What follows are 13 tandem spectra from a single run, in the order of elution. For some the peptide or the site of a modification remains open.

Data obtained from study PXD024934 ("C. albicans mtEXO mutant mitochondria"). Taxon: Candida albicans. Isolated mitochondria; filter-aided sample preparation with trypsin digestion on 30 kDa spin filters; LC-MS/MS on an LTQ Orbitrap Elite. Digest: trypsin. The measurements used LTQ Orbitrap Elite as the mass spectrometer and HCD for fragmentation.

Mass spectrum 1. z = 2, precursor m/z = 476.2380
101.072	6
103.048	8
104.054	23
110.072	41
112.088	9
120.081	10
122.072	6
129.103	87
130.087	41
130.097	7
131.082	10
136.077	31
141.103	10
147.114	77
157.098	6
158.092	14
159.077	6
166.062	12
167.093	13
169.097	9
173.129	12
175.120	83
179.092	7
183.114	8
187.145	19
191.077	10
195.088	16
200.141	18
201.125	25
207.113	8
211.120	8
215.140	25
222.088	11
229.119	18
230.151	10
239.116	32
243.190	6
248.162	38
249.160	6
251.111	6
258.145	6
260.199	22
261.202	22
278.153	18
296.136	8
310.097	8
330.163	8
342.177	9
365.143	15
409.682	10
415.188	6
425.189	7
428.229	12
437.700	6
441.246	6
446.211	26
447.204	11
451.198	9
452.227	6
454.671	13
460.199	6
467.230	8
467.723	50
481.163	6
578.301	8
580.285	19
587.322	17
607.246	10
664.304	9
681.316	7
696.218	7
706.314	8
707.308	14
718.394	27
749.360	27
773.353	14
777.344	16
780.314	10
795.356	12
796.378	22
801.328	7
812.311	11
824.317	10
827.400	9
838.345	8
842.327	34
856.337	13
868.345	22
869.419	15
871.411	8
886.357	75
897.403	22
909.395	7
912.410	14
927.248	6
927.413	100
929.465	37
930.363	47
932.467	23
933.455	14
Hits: not identified

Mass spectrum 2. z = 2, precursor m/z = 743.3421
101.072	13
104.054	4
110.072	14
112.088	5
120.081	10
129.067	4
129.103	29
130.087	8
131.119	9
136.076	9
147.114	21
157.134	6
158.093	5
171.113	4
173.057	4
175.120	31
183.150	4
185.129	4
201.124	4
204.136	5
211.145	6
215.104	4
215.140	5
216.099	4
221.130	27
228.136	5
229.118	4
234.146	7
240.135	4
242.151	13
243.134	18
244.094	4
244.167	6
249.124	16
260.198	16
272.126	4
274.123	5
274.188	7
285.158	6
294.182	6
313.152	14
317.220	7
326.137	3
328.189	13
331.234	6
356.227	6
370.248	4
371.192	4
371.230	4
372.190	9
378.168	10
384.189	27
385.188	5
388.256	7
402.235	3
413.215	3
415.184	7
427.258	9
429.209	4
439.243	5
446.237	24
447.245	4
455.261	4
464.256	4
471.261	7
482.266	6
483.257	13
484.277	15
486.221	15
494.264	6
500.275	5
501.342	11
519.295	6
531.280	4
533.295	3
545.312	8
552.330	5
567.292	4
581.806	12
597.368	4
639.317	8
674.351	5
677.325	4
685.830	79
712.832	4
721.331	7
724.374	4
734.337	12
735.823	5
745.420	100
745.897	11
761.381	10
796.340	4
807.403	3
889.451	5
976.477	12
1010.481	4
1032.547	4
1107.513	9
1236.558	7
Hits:
1. TFEMSQSEVPSSR at M+1 | 99%
Peak identities:
- y1, 175.120
- a2, 221.130
- y4, 446.237
- b2, 249.124
- Imm-Q, 101.072
- y9, 976.477
- prec-17^2+, 734.337
- y7, 761.381
- b3, 378.168
- Imm-F, 120.081
- y10, 1107.513
- y7-18^2+, 372.190
- y5, 545.312
- y11, 1236.558
- y8, 889.451
- y6, 674.351
- y1-17, 158.093
- Imm-R-17, 112.088
- internal VPSS, 371.192
- Imm-M, 104.054
- y4-17, 429.209
- internal PSS, 272.126

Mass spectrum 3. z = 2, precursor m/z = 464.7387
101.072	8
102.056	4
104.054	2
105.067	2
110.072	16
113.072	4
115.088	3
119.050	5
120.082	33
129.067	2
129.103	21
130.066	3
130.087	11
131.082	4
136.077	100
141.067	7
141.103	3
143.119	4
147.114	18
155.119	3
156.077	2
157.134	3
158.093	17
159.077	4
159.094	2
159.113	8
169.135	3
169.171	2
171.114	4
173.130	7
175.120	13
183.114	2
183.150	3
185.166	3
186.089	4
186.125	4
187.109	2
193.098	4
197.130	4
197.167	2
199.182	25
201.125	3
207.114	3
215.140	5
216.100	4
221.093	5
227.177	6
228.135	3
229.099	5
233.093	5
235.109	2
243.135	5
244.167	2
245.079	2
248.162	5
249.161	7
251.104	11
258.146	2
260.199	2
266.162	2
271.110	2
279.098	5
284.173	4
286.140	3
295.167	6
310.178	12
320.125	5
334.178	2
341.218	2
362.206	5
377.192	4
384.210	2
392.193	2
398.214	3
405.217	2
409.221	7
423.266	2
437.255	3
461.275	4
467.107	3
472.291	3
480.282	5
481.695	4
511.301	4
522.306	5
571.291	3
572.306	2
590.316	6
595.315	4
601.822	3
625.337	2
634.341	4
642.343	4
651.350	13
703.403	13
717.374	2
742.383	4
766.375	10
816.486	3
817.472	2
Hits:
1. NAFDGIYK at M+1 | 90%
Peak identities:
- Imm-Y, 136.077
- Imm-F, 120.082
- y1-18, 129.103
- y1, 147.114
- a2, 158.093
- y2, 310.178
- y1-17, 130.087
- y4, 480.282
- internal FDG, 320.125
- y6, 742.383
- b2, 186.089
- y5, 595.315
- internal DGI, 286.140
- internal GIY, 334.178
- y3, 423.266

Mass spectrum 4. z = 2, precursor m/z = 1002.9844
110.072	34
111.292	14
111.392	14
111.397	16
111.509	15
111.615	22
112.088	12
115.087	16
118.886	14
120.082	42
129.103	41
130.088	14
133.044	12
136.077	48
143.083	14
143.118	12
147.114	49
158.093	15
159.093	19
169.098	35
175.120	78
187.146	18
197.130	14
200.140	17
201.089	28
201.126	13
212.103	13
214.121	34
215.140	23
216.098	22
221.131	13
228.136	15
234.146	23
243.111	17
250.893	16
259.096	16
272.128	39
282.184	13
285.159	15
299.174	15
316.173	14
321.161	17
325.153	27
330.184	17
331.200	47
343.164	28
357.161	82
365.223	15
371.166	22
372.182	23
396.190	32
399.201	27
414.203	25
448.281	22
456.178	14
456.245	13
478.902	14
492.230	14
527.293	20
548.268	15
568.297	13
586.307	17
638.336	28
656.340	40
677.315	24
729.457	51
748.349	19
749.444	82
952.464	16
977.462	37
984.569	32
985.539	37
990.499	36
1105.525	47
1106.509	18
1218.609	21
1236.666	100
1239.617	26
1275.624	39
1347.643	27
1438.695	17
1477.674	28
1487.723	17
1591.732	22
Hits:
1. EAAAALEEIQTQAENSEAK at M+2 | 98%
Peak identities:
- y1, 147.114
- y10, 1105.525
- y1-18, 129.103
- b7, 656.340
- b3, 272.128
- y9, 977.462
- internal AAA, 214.121
- b5-18, 396.190
- b2, 201.089
- b4, 343.164
- b4-18, 325.153
- y12, 1347.643
- b5, 414.203
- y6, 677.315
- internal LEE, 372.182
- y11, 1218.609
- b6, 527.293
- y7, 748.349
- b14-17, 1438.695
- y2-18, 200.140
- y5, 548.268
- internal AAAA, 285.159
- y1-17, 130.088
- y2-17, 201.126

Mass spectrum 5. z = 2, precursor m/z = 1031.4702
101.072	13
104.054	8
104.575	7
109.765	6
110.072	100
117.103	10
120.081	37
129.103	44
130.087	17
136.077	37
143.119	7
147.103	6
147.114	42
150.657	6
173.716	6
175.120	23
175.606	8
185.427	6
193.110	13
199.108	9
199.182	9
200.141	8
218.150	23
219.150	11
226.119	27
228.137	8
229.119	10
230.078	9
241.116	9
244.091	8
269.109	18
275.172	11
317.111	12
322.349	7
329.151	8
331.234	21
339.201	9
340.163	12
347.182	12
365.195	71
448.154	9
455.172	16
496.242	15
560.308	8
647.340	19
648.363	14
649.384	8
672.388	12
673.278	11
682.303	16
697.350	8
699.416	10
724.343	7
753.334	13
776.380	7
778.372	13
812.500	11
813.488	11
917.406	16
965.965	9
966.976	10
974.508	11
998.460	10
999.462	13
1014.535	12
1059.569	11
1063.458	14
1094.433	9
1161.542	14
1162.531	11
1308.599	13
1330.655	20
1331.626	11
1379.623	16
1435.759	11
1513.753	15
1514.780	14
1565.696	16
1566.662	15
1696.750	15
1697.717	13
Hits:
1. VQHMADAFYGYMSNDIAK at M+1 | 99%
Peak identities:
- Imm-H, 110.072
- b3, 365.195
- y1-18, 129.103
- y1, 147.114
- Imm-Y, 136.077
- Imm-F, 120.081
- y2, 218.150
- y3, 331.234
- y6, 647.340
- internal HM, 269.109
- y1-17, 130.087
- b6, 682.303
- y14, 1565.696
- y12, 1379.623
- y16^2+, 917.406
- internal HMAD, 455.172
- y15, 1696.750
- b4, 496.242
- b9, 1063.458
- y10, 1161.542
- y11, 1308.599
- y9 M+1, 999.462
- y7, 778.372
- Imm-Q, 101.072
- b7, 753.334
- internal SND, 317.111
- b3-18, 347.182
- y9, 998.460
- internal DI, 229.119
- internal ND, 230.078
- internal MSND, 448.154
- y5, 560.308
- a2, 200.141
- Imm-M, 104.054
- b2, 228.137

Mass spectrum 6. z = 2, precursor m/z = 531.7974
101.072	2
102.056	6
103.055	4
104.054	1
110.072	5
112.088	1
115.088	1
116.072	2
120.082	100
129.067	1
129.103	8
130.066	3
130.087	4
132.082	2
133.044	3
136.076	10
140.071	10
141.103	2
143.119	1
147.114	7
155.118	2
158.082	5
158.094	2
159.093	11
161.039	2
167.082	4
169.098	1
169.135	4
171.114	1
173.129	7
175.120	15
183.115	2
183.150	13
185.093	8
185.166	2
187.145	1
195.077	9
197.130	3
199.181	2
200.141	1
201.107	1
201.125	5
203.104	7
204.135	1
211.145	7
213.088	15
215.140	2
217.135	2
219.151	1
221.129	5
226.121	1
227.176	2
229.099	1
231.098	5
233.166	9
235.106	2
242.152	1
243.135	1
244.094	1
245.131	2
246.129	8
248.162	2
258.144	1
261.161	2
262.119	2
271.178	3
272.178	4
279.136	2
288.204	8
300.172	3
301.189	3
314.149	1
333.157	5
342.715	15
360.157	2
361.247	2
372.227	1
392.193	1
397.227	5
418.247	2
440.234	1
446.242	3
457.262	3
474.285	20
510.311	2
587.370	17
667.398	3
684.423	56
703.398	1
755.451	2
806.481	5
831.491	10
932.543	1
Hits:
1. ETFPLWLR at M+1 | 99%
Peak identities:
- Imm-F, 120.082
- y5, 684.423
- y3, 474.285
- y4, 587.370
- b2-18, 213.088
- y1, 175.120
- y5^2+, 342.715
- internal PL-28, 183.150
- Imm-W, 159.093
- y6, 831.491
- y2, 288.204
- a2, 203.104
- internal PL, 211.145
- a1, 102.056
- b2, 231.098
- internal PLW, 397.227
- internal LW-28, 272.178
- y5-17, 667.398
- internal LW, 300.172
- y2-17, 271.178
- y3-17, 457.262
- internal FP-28, 217.135
- y1-17, 158.094
- b3-18, 360.157
- internal FP, 245.131
- internal PLWL, 510.311
- y7, 932.543
- Imm-R-17, 112.088

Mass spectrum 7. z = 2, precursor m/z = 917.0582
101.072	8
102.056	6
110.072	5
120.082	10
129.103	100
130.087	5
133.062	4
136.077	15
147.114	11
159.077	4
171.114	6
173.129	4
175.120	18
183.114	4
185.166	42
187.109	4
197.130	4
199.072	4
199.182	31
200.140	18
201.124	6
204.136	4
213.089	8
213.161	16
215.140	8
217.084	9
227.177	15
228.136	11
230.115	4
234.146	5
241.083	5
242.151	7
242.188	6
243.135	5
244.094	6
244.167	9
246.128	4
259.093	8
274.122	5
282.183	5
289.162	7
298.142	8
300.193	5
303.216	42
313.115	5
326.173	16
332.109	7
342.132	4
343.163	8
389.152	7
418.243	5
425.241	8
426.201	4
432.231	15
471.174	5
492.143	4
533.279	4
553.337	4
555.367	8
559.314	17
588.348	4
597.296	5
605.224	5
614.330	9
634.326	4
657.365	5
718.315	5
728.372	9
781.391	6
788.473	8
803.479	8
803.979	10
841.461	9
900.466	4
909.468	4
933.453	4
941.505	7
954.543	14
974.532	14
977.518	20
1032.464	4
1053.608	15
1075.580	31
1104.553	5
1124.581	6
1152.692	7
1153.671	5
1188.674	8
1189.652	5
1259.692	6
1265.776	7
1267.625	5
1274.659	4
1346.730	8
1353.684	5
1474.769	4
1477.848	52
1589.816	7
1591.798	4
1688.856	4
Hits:
1. IIKPDLVVLLNPVENR at M+1 | 99%
Peak identities:
- y13, 1477.848
- a2, 199.182
- y1, 175.120
- internal PDL, 326.173
- b2, 227.177
- y9, 1053.608
- y8, 954.543
- y14^2+ M+1, 803.979
- y5, 614.330
- y6, 728.372
- y7, 841.461
- internal PDLV, 425.241
- internal VEN, 343.163
- y14^2+, 803.479
- y2, 289.162
- y11, 1265.776
- y10, 1152.692
- Imm-E, 102.056
- y5-17, 597.296

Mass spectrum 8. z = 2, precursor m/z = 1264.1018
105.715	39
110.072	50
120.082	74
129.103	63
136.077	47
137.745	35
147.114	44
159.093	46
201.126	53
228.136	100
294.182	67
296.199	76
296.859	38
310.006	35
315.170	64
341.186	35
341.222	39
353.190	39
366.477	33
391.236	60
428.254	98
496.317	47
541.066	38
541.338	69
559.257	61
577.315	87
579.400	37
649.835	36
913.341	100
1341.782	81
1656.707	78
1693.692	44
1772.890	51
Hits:
1. ISLNIIDTPNFANSINC[+57.0215]DDDFK at M+1 | 90%
Peak identities:
- y7, 913.341
- b4, 428.254
- y14, 1656.707
- b3-18, 296.199
- Imm-F, 120.082
- b5, 541.338
- y2, 294.182
- internal SLN, 315.170
- y1-18, 129.103
- b2, 201.126
- y1, 147.114
- internal LNI, 341.222

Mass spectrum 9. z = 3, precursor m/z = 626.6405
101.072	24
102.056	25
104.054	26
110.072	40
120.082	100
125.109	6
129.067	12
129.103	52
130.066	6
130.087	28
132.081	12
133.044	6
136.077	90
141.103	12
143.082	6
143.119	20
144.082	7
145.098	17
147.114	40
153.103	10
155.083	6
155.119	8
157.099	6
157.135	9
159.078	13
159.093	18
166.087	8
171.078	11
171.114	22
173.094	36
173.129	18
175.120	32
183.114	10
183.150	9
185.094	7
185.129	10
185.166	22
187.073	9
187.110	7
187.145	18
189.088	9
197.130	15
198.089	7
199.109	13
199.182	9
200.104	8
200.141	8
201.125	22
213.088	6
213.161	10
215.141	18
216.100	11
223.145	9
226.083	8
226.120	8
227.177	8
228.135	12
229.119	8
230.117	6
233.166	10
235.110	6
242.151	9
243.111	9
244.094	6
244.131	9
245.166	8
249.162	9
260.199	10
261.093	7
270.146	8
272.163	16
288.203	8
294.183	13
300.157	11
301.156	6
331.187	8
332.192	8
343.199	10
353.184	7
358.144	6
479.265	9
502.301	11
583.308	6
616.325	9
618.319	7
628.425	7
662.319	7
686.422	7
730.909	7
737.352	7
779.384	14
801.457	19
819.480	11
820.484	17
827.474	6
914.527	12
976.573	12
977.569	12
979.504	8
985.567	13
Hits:
1. TPMEYLYTVYHNAFK at M+1 | 95%
Peak identities:
- Imm-F, 120.082
- Imm-Y, 136.077
- y1-18, 129.103
- Imm-H, 110.072
- y1, 147.114
- y1-17, 130.087
- Imm-M, 104.054
- Imm-E, 102.056
- a2, 171.114
- y6, 779.384
- b2, 199.109
- y2, 294.183
- y3^2+, 183.114
- y4, 479.265
- y5, 616.325
- y8, 979.504
- internal PME, 358.144

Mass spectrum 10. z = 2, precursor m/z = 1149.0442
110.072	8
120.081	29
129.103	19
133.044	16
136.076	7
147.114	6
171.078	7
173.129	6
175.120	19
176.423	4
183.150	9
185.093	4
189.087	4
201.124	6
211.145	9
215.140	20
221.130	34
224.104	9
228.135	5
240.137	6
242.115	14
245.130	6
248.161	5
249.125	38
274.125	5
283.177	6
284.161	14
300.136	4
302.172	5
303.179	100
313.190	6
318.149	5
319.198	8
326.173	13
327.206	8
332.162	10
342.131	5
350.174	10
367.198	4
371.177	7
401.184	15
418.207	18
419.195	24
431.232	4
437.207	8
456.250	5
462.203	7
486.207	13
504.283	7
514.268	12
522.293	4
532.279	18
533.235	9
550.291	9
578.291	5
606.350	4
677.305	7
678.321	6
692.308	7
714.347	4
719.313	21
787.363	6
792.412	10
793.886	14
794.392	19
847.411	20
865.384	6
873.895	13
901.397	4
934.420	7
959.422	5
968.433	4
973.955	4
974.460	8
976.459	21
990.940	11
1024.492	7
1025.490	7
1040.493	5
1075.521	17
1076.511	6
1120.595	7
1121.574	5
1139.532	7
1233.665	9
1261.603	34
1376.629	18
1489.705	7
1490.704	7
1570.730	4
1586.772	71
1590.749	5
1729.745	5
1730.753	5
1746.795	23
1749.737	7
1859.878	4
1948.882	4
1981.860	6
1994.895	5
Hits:
1. TFTSLC[+57.0215]PLDWVEKWDDQR at M+1 | 99%
Peak identities:
- y2, 303.179
- y12, 1586.772
- b2, 249.125
- a2, 221.130
- y9, 1261.603
- Imm-F, 120.081
- b4-18, 419.195
- y13, 1746.795
- y5, 719.313
- y7, 976.459
- y6, 847.411
- y12^2+ M+1, 794.392
- y1, 175.120
- b5-18, 532.279
- y3, 418.207
- y10, 1376.629
- y8, 1075.521
- Imm-C(cam), 133.044
- y3-17, 401.184
- internal TSL-18, 284.161
- y12^2+, 793.886
- internal PLD, 326.173
- y13^2+, 873.895
- internal C[+57.0215]PLD, 486.207
- internal LDWV, 514.268
- b3-18, 332.162
- b3, 350.174
- internal PL-28, 183.150
- y4, 533.235
- b5, 550.291
- internal PL, 211.145
- y15^2+ M+1, 974.460
- b4, 437.207
- internal TSLC[+57.0215], 462.203
- internal TS-18, 171.078
- y11 M+1, 1490.704
- b6-18, 692.308
- prec-18^2+, 1139.532
- internal LC[+57.0215]P, 371.177
- y11, 1489.705
- y16^2+, 1024.492
- internal SL, 201.124
- internal SL-28, 173.129
- y13-17^2+, 865.384
- y7-17, 959.422
- internal TSL, 302.172
- internal LC[+57.0215], 274.125
- y14, 1859.878
- y15^2+, 973.955
- a5, 522.293
- internal TS, 189.087

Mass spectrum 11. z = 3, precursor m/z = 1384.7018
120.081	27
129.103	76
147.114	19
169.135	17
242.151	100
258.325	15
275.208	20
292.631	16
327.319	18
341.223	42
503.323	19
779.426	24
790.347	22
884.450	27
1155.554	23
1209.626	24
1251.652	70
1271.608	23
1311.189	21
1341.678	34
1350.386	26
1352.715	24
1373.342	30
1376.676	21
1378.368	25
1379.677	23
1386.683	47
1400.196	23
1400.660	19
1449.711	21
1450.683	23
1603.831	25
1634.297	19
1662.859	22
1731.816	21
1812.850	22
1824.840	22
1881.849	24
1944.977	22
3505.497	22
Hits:
1. LQVADNKDEAASNISTFLNSSIVEHDVPVEFFEDLKK at M+3 | 85%
2. none of these | 15%
Peak identities:
- b2, 242.151
- y1-18, 129.103
- y10, 1251.652
- b3, 341.223
- Imm-F, 120.081
- b8, 884.450
- b23^2+, 1209.626
- y6, 779.426
- b26^2+, 1400.196
- b11, 1155.554
- b27^2+, 1449.711
- y2, 275.208
- y1, 147.114
- y4, 503.323

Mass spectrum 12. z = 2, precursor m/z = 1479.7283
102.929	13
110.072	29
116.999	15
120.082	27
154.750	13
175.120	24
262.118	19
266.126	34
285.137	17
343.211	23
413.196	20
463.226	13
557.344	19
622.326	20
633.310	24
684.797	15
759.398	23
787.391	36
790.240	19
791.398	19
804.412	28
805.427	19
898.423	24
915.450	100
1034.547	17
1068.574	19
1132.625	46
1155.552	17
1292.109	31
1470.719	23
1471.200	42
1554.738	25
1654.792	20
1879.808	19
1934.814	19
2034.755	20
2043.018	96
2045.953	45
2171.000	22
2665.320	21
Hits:
1. NFIGAFHQPEYVFC[+57.0215]DVSFLETLPAR at M+1 | 90%
Peak identities:
- b8, 915.450
- y17, 2043.018
- y10, 1132.625
- b7, 787.391
- internal HQ, 266.126
- y22^2+, 1292.109
- Imm-H, 110.072
- Imm-F, 120.082
- y13, 1554.738
- b8-17, 898.423
- b6-17, 633.310
- y1, 175.120
- y3, 343.211
- prec-17^2+, 1470.719
- a7, 759.398
- internal FHQ, 413.196
- b2, 262.118
- y5, 557.344
- internal FH, 285.137

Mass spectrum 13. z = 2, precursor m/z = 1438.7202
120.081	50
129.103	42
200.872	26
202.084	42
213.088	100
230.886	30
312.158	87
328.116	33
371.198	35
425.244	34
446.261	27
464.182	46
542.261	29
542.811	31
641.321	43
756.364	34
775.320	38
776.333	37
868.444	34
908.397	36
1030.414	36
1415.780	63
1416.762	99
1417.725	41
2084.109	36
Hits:
1. NSFDPDVLTDINEPIDTLTDLTAVEK at M+1 | 60%
2. none of these | 40%
Peak identities:
- internal PDV, 312.158
- y13, 1415.780
- Imm-F, 120.081
- b4, 464.182
- internal PDVLTD, 641.321
- y1-18, 129.103
- b2, 202.084
- b7, 775.320
- y19-17, 2084.109
- internal PDVL, 425.244
- internal DPD, 328.116
- y4, 446.261